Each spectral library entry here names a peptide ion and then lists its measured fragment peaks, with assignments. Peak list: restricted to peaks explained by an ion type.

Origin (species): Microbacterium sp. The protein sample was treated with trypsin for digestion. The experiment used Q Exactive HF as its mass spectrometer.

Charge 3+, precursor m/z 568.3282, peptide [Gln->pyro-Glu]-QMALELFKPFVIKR
120.081 29 immonium F
175.119 18 y1
243.081 9 b2
314.117 11 b3
314.170 6 internal ALE
399.208 8 a4
416.296 7 y3
427.201 10 b4
759.488 100 y6
887.582 7 y7
1034.644 7 y8
Estimated probability: 99%

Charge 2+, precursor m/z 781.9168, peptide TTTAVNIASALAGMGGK
129.102 16 y1-18
130.086 11 y1-17
147.113 9 y1
185.092 15 b2-18
203.103 10 b2
204.134 12 y2
254.150 14 internal TAV-18
261.156 10 y3
272.162 8 internal TAV
286.140 19 b3-18
357.175 17 b4-18
375.186 8 b4
449.215 14 y5
520.253 11 y6
633.341 7 y7
791.410 12 y9
862.460 100 y10
975.543 56 y11
1089.569 11 y12
Estimated probability: 99%

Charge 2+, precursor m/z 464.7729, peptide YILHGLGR
86.097 68 immonium L/I
110.072 48 immonium H
112.088 2 immonium R-17
136.076 83 immonium Y
175.120 10 y1
195.089 4 internal HG
199.181 4 internal IL-28
215.115 4 y2-17
223.157 8 internal LH-28
227.176 2 internal IL
232.140 4 y2
249.160 100 a2
251.150 18 internal LH
270.156 8 y5^2+
277.155 37 b2
326.699 3 y6^2+
345.225 4 y3
385.222 3 y4-17
402.247 63 y4
522.281 3 y5-17
539.306 56 y5
635.364 3 y6-17
652.391 58 y6
Estimated probability: 99%